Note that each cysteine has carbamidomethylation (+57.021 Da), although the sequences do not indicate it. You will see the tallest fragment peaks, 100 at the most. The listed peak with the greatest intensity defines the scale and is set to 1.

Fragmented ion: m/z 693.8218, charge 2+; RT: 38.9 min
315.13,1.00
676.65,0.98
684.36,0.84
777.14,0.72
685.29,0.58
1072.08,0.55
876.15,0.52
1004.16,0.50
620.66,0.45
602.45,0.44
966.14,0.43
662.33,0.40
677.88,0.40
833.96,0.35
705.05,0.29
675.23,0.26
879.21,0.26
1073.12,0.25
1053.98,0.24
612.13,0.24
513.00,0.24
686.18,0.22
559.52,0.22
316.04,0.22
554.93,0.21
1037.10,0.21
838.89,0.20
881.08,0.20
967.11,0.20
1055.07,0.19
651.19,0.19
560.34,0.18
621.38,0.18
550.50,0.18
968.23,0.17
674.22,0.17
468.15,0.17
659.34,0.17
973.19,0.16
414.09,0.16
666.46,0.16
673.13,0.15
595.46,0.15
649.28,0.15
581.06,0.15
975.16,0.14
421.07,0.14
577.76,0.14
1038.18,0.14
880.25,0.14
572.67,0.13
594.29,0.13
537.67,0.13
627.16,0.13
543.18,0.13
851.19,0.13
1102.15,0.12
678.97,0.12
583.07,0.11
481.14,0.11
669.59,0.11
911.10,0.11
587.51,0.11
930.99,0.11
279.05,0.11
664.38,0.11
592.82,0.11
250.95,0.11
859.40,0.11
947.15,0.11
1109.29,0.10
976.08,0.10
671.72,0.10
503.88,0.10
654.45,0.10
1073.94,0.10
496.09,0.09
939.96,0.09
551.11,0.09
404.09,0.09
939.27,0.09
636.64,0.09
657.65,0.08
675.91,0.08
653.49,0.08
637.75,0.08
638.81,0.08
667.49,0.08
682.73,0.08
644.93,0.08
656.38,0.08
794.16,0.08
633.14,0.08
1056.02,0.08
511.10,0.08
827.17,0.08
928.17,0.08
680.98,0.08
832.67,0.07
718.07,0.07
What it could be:
  YDAASGCFTVPAK: very strong
Chemical formula: C61H91N15O20S
Precursor mass error: +0.4 ppm
Bonds covered: 6 of 12
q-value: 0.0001
Precursor neutral mass: 1385.629 Da
Order not fixed by the main ion series: Y1-D2, G6-C7, F8-T9, P11-K13
Peak assignments: 315.13 -> y3; 684.36 -> precursor-18(2+); 1072.08 -> b10; 966.14 -> y9; 662.33 -> y6; 879.21 -> y8; 1073.12 -> b10+i; 967.11 -> y9+i; 973.19 -> b9; 414.09 -> y4; 421.07 -> b4; 880.25 -> y8+i; 279.05 -> b2; 250.95 -> a2

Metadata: The proteins were cleaved with trypsin. Frag. method: CID. The fragment scans are low resolution (about ±0.5 m/z).